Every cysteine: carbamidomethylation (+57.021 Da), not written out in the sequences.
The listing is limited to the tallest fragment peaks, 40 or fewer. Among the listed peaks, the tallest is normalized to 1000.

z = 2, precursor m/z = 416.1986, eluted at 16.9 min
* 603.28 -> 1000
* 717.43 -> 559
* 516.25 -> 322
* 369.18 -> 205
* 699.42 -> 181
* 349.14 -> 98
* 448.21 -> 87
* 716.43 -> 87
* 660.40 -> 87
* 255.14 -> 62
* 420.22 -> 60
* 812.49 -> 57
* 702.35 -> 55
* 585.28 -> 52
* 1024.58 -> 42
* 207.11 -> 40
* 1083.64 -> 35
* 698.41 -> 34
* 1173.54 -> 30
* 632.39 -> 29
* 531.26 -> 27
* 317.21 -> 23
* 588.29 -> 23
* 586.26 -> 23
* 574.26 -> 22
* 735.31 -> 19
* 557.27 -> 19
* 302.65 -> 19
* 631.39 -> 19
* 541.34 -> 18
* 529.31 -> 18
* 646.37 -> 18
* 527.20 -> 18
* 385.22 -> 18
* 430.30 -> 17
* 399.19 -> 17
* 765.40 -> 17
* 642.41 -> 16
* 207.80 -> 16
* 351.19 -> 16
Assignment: EVSFNVH (98%)
Modified residues: none; Monoisotopic mass: 830.3923 Da; Matched intensity: 47%; Cleavages seen: 4 of 6; Neutral mass: 830.383 Da; Order not shown by the fragments: N5-H7
Ions assigned: 369.18 = y3; 516.25 = y4; 585.28 = y5-H2O; 586.26 = y5-NH3; 603.28 = y5; 702.35 = y6

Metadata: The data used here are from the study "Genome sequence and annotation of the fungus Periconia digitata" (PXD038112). Species of origin: Periconia digitata. Recorded for this sample: strain: Y3 (CNCM I-4278); material: mycelium. The proteins had been digested by trypsin. The spectra were recorded on timsTOF Pro.